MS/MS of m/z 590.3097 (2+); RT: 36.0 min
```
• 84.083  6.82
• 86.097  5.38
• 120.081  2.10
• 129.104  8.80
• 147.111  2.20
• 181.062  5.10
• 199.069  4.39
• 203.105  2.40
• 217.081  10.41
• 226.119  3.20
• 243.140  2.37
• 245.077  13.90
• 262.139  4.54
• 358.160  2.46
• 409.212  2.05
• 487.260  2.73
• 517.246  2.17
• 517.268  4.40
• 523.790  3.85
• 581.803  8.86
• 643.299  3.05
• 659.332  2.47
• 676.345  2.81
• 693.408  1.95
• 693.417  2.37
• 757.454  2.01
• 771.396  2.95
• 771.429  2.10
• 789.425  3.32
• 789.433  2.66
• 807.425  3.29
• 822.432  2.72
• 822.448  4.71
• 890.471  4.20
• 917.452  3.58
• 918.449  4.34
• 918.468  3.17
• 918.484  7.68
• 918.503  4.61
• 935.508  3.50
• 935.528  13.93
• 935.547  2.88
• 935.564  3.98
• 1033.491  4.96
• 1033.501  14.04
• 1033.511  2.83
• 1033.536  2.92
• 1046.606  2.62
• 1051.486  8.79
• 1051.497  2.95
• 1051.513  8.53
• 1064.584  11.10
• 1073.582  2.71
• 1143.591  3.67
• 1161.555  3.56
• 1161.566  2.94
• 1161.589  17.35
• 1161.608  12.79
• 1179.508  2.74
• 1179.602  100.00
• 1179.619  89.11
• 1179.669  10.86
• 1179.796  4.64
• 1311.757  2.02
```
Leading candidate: DEIERKFDK [0.99]
Elemental formula: C51H82N14O18; Calculated mass: 1178.5932 Da; Mass error: +9.9 ppm
Peak assignments: 86.10 -> imm. L/I; 120.08 -> imm. F; 147.11 -> y(1); 217.08 -> a(2); 245.08 -> b(2); 262.14 -> y(2); 358.16 -> b(3); 409.21 -> y(3); 517.25 -> b(8)++; 523.79 -> y(8)-H2O++; 643.30 -> b(5); 693.41 -> y(5); 771.40 -> b(6); 822.45 -> y(6); 890.47 -> a(7); 918.47 -> b(7); 918.50 -> y(7)-NH3; 935.53 -> y(7); 1033.49 -> b(8); 1064.58 -> y(8); 1179.60 -> prec

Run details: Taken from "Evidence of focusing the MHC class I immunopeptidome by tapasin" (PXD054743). In terms of species, the sample is from Homo sapiens. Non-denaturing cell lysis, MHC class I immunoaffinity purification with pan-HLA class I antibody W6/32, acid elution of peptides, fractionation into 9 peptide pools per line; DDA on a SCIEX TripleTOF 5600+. No enzymatic digestion preceded the measurement of these peptides. Note that the instrument was TripleTOF 5600.